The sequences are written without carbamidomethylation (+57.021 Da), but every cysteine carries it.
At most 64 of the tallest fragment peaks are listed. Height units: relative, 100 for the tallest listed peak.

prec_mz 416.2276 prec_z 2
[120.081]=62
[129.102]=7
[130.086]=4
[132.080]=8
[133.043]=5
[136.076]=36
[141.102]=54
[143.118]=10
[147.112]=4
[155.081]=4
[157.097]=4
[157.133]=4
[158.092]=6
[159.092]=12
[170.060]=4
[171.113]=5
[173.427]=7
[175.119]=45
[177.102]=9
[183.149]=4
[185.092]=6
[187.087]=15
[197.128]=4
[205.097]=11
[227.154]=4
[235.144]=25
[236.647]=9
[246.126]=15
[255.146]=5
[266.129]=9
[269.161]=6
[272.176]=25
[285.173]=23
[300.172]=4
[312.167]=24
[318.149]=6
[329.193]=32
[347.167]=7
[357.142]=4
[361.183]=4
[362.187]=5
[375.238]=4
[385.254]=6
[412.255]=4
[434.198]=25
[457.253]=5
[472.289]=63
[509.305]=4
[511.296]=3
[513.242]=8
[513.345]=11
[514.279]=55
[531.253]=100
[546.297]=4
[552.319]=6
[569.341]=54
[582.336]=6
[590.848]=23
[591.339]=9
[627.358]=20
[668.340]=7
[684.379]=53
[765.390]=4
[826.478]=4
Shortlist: {"FGLGQPGR": "almost certain, 98%"}
Modifications: none
Chemical formula: C37H58N12O10
Intensity explained: 33%
Bonds covered: 6 of 7
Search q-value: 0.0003
Taxon: Homo sapiens
Order not fixed by the main ion series: P6-G7
Identified fragments: imm F (120.081), y1-NH3 (158.092), y1 (175.119), a2 (177.102), b2-H2O (187.087), b2 (205.097), b3-H2O (300.172), y3-NH3 (312.167), y3 (329.193), y4 (457.253), y5 (514.279), y6 (627.358), y7 (684.379)

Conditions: The sample is from Homo sapiens. Cleavage enzyme: trypsin. Note that the data were acquired on Orbitrap Fusion with HCD fragmentation.